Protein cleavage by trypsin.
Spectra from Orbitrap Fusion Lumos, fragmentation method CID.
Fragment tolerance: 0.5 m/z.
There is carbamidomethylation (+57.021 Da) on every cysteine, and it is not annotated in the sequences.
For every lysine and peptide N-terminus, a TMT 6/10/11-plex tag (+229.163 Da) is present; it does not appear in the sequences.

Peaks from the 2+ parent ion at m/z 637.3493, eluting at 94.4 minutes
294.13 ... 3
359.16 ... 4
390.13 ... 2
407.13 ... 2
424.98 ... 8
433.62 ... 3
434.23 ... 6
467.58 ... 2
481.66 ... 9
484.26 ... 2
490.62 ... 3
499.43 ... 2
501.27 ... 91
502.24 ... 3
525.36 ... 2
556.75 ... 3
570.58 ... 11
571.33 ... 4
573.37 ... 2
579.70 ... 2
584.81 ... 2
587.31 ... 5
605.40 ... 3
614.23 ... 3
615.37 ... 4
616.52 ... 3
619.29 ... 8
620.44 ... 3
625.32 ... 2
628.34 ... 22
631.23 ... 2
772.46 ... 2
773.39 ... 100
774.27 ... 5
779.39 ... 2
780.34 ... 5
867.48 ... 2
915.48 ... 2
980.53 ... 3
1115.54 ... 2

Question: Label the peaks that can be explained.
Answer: b5 (773.39), y4 (501.27), parent-18^2 (628.34), b5 M+1 (774.27), b3 (571.33), b1 (359.16), b7-18 (980.53), y4 M+1 (502.24), y8 (915.48), y4-17 (484.26)

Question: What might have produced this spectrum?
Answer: EVLSDPQTR [90%]